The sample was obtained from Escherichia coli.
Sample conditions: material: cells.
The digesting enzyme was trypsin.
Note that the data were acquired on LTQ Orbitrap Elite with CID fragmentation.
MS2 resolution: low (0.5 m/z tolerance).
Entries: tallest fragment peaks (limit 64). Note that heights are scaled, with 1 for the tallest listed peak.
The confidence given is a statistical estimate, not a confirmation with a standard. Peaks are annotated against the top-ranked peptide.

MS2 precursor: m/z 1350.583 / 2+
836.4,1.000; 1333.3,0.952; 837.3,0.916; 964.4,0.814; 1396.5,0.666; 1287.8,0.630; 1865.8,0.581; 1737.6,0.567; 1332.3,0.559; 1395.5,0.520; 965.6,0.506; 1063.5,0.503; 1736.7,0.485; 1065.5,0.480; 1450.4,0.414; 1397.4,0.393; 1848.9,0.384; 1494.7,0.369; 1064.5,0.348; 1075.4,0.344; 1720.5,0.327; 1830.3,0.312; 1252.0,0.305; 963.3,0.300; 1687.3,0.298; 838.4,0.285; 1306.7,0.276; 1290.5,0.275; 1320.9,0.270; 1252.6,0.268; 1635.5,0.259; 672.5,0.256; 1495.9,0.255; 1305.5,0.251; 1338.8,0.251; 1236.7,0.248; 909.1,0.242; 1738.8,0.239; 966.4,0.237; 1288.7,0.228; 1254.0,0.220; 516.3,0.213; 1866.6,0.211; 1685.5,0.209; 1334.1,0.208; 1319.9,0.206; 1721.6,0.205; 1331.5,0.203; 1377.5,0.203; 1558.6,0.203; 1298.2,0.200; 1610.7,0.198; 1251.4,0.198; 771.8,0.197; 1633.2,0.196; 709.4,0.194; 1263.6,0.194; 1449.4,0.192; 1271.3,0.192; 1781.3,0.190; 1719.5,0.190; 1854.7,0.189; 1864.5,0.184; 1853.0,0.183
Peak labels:
836.4 → y8
964.4 → y10 +GA
1063.5 → y11 +V
1395.5 → y15
1494.7 → y16 +V
1737.6 → y18 +EN
963.3 → b9
1305.5 → b12 +ENV
1736.7 → b17
1075.4 → b10-NH3
965.6 → y10 M+1
1064.5 → y11 M+1
1495.9 → y16 M+1
1738.8 → y18 M+1
Best candidate: NVGSFDNNDENVGSGMVGAPACGDVM[Oxidation]K
Chance of being right: 0.90
Mods: oxidation on M26
Chemical formula: C108H170N32O43S3
Theoretical neutral mass: 2699.1262 Da
Share of listed intensity explained: 30%
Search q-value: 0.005
Observed mass: 2699.151 Da
Order not fixed by the main ion series: N1-D9, E10-N11, G13-M16, G18-A19, P20-K27